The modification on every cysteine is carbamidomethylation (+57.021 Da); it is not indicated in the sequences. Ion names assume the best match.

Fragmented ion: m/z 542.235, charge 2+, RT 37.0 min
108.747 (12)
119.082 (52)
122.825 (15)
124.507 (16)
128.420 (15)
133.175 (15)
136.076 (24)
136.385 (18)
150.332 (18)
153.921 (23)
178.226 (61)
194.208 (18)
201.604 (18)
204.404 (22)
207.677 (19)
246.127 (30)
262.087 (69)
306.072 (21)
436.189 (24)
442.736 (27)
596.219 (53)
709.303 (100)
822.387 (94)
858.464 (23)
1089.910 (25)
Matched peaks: 436.189 -> y3+ +CEK; 596.219 -> y4+ +C; 709.303 -> y5+ +L; 822.387 -> y6+ +I; 262.087 -> b2+ +TC
Candidate sequences:
1) TCILCCEK | high, 99%
Mods: only the fixed ones
Bond coverage: 4 of 7
Source protein: LCCL domain-containing protein (PBANKA_1300700, A0A509API0)
Position in protein: 1568-1575
Measured neutral mass: 1082.455 Da
Residues the ladder does not order: T1-C2, C6-K8

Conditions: The specimen is from Plasmodium berghei ANKA. The study examines how the cGMP-dependent protein kinase PKG controls calcium signals in malaria parasites through its partner protein ICM1. Phosphoproteomic analysis in Plasmodium berghei gametocytes maps a densely phosphorylated ICM1 region whose phosphorylation depends on PKG activity. Proteolysis was carried out with trypsin. Run on Orbitrap Fusion Lumos.